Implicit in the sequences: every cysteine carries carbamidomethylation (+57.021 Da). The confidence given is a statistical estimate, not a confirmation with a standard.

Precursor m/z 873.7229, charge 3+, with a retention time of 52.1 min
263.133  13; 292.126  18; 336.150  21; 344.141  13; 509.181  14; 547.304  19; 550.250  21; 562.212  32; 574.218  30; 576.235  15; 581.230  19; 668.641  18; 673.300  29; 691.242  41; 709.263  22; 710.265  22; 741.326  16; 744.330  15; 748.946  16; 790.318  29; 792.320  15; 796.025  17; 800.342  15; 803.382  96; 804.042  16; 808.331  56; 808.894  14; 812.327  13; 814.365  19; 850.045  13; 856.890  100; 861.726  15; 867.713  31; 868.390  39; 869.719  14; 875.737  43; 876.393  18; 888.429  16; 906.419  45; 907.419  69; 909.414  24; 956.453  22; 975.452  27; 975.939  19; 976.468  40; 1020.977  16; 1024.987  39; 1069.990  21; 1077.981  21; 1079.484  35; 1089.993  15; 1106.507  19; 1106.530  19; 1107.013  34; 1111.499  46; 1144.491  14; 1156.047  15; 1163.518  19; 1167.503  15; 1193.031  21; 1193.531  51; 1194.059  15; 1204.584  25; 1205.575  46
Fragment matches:
- 1106.51: y_10
- 1163.52: y_11
- 856.89: y_16^2
- 906.42: y_17^2
- 1077.98: y_20^2
- 1193.03: y_22^2
- 850.05: y_23^3
- 336.15: b_3
- 709.26: b_6
- 808.33: b_7
- 907.42: b_8
- 562.21: b_5-H2O
- 691.24: b_6-H2O
- 790.32: b_7-H2O
- 867.71: parent-H2O^3
- 344.14: internal DEV
- 509.18: internal YTED
- 1193.53: y_22^2 13C
Rank 1: AYTEDEVVSTDFVGDSHSSIFDAK
Confidence: probable
Also possible: n/a
Mods: none
Formula: C114H167N27O44
Bond coverage: 9 of 23
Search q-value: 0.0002
Peptide ends: one end was not made by the enzyme

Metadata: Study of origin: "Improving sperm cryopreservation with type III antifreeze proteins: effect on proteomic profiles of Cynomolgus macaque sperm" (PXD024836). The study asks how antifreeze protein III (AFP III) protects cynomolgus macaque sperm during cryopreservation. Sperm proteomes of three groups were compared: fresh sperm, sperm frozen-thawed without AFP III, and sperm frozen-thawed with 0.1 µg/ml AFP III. Recorded for this sample: organism: Macaca fascicularis; material: sperm. The peptides result from digestion with trypsin. Note that the instrument was timsTOF Pro.